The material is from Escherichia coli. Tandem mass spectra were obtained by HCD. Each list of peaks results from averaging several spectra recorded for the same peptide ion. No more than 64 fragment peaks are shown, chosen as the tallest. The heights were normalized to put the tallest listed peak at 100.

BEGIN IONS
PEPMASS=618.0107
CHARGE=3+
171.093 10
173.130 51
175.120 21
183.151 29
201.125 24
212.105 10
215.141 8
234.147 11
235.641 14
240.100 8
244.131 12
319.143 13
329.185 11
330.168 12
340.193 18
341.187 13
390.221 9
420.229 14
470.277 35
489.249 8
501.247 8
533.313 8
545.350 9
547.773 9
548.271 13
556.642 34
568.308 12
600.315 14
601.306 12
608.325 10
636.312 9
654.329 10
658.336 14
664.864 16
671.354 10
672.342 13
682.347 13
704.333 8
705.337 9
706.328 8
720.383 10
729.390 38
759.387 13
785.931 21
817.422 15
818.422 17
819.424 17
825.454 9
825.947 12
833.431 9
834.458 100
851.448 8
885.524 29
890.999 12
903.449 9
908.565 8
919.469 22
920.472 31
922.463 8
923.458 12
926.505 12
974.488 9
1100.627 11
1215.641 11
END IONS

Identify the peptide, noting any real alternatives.
1. ALPLELDNTPKDEIKR (0.99)

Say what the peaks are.
y(1)	175.120
int(PLE)	340.193
int(PKD)	341.187
y(4)	545.350
y(14)^3	556.642
int(PLELD)	568.308
y(10)^2	608.325
y(11)^2	664.864
int(PLELDN)	682.347
y(12)-18^2	720.383
y(12)^2	729.390
y(13)^2	785.931
y(14)-18^2	825.454
y(14)-17^2	825.947
y(14)^2	834.458
y(7)	885.524
y(15)^2	890.999
y(10)	1215.641